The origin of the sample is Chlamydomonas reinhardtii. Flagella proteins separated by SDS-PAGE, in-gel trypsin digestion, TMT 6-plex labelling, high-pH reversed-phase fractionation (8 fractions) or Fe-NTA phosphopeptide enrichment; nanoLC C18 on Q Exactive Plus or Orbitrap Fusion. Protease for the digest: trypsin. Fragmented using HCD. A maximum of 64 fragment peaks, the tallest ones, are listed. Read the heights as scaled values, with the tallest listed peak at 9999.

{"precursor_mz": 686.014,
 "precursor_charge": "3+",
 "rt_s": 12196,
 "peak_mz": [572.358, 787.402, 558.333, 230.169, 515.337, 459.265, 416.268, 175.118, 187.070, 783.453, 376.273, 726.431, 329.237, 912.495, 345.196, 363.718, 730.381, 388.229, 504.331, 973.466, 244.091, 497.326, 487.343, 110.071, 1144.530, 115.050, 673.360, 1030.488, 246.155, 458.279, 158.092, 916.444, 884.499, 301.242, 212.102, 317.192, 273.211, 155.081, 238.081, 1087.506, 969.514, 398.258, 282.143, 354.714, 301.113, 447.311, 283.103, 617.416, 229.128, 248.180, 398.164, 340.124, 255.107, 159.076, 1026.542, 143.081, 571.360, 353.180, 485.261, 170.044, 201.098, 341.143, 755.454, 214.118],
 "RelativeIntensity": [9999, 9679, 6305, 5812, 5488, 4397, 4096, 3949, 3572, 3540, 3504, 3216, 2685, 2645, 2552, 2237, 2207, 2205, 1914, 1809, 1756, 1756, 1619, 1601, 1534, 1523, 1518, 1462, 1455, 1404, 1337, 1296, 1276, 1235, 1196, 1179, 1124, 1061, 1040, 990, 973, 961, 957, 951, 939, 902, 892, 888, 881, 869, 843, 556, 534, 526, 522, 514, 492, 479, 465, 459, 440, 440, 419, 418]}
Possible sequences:
- [TMT6plex]-VSVGPGGEGGGGEGGDVAAAAR: firm
PTMs: a TMT 6/10/11-plex tag on the N-terminus
Elemental formula: C81[13C]4H139N26[15N]O32
Share of listed intensity explained: 81%
Protein: Ion transport domain-containing protein (CHLRE_16g655950v5, A0A2K3CT75)
Position in protein: 326-347
Species: Chlamydomonas reinhardtii
Precursor neutral mass: 2055.020 Da
Order taken from the database: P5-G6
Ion assignments: y(1) (175.118), y(2) (246.155), y(3) (317.192), y(4) (388.229), y(5) (459.265), y(6) (558.333), y(7) (673.360), y(8) (730.381), y(9) (787.402), y(10) (916.444), y(11) (973.466), y(12) (1030.488), y(13) (1087.506), y(14) (1144.530), b(1) (329.237), b(2) (416.268), b(3) (515.337), b(4) (572.358), b(6) (726.431), b(7) (783.453), b(8) (912.495), b(9) (969.514), b(10) (1026.542), y(1)-NH3 (158.092), y(2)-NH3 (229.128), b(2)-H2O (398.258), b(3)-H2O (497.326), a(1) (301.242), a(3) (487.343), a(7) (755.454), a(8) (884.499), GG internal (115.050), AA internal (143.081), GP internal (155.081), GE-CO internal (159.076), GE internal (187.070), GPG internal (212.102), AAA internal (214.118), GGE internal (244.091), GGEG internal (301.113), PGGE internal (341.143), PGGEG internal (398.164), tag ion (230.169)